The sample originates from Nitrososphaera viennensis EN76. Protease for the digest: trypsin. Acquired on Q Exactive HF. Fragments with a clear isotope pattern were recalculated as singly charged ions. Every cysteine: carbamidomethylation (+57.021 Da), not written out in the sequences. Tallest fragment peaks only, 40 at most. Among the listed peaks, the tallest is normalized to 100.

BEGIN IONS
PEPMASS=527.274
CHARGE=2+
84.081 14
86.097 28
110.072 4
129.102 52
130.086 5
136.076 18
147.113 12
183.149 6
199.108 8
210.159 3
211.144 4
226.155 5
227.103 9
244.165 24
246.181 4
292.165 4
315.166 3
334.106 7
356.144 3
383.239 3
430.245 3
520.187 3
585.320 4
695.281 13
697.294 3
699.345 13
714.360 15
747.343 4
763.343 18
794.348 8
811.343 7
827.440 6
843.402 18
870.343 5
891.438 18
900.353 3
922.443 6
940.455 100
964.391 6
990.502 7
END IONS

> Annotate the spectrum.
[(940.455, "y8"), (129.102, "y1-H2O"), (86.097, "immonium L/I"), (843.402, "y7"), (714.360, "y6"), (84.081, "immonium K-NH3"), (695.281, "int PEEMAH"), (147.113, "y1"), (227.103, "int PE"), (199.108, "int PE-CO"), (922.443, "y8-H2O"), (183.149, "a2"), (130.086, "y1-NH3"), (585.320, "y5"), (211.144, "b2"), (110.072, "immonium H"), (246.181, "y2"), (356.144, "int PEE"), (383.239, "y3")]

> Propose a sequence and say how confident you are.
IPEEMAHVK (prob. 0.99)